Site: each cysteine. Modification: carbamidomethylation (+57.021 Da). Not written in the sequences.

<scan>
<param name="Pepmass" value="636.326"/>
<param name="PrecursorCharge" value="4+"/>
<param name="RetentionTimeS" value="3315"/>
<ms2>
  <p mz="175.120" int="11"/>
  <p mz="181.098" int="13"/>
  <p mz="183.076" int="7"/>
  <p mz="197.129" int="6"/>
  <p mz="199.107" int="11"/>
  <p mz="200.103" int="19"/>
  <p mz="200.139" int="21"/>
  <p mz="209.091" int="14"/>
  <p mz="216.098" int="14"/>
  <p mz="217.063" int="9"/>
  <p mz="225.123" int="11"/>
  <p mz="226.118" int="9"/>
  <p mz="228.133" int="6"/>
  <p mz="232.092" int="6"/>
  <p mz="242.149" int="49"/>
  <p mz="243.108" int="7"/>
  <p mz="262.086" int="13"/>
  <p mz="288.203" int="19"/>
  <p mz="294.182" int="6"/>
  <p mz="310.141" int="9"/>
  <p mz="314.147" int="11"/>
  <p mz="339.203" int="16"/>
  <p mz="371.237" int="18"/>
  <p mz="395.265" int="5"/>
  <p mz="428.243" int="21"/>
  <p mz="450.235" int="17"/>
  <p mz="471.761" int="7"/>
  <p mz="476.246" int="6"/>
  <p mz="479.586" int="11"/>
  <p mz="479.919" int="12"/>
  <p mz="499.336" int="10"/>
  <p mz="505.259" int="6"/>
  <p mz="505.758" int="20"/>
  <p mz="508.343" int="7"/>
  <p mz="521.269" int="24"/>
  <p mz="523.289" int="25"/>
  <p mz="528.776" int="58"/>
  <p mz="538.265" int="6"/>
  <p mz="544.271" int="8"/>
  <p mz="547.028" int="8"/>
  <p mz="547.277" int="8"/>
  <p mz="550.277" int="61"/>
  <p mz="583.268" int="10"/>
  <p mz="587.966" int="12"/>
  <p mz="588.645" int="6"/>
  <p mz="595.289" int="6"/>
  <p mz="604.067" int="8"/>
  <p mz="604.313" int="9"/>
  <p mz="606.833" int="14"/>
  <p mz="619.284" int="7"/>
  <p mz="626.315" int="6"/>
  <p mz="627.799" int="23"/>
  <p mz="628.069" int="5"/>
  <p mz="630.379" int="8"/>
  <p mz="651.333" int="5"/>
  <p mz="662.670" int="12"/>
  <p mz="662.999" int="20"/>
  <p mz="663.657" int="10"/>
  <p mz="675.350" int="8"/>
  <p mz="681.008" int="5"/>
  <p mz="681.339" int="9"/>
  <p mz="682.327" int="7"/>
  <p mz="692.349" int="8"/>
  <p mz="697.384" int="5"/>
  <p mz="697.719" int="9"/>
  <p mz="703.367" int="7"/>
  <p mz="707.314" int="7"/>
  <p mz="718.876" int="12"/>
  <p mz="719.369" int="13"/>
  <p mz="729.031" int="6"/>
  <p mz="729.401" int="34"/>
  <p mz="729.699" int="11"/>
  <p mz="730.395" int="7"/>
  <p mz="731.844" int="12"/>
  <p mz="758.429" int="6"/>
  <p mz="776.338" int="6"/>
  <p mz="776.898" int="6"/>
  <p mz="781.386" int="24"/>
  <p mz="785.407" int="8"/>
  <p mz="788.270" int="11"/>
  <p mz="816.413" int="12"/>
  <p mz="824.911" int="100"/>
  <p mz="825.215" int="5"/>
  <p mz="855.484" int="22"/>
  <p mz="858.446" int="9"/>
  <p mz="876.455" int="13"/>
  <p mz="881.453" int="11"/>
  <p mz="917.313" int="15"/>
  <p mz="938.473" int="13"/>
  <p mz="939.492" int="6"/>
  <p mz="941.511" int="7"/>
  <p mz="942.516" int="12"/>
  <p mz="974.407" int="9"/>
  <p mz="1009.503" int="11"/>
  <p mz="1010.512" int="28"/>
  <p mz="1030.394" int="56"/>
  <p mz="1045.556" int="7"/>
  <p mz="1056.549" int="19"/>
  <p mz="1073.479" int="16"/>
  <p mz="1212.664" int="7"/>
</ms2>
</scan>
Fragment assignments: y_15 2+ at 824.91, y_15 3+ at 550.28, b_5-H2O at 521.27, b_7 at 781.39, y_7 at 855.48, y_7 2+ at 428.24, y_3 at 371.24, b_4-H2O at 450.24, internal PLQ at 339.20, b_2-H2O at 209.09, y_11 2+ at 606.83, b_8-H2O at 876.46, y_17 2+ at 938.47, y_13 2+ at 718.88, y_15-NH3 2+ at 816.41, y_8 at 942.52, y_16 3+ at 587.97, y_13 3+ M+1 at 479.92, y_13 3+ at 479.59, y_1 at 175.12, a_2 at 199.11, internal AQN at 314.15, y_16 2+ at 881.45, y_4 at 499.34, y_22 4+ M+1 at 604.31, y_5 at 630.38, y_19 3+ at 692.35, y_12 2+ at 675.35, y_22 4+ at 604.07, y_11 at 1212.66, y_8 2+ at 471.76, y_6 at 758.43
Proposed sequence: EPLQAQNIPDSHGNVSPQMKPVR (prob. 0.99)
Modified residues: none
Backbone bonds with an ion: 15 of 22
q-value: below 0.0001
Protein: Latexin (Lxn, G3I519)
Protein positions: 115-137
Measured neutral mass: 2541.275 Da

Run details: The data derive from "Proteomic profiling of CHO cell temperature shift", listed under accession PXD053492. Source species: Cricetulus griseus. The sample: strain: CHO-K1 (monoclonal antibody producing); material: cells; medium: SFM-II; treatment: temperature shift to 31 °C. For digestion, trypsin was used. Mass spectrometer: Orbitrap Eclipse. Fragmentation method: HCD.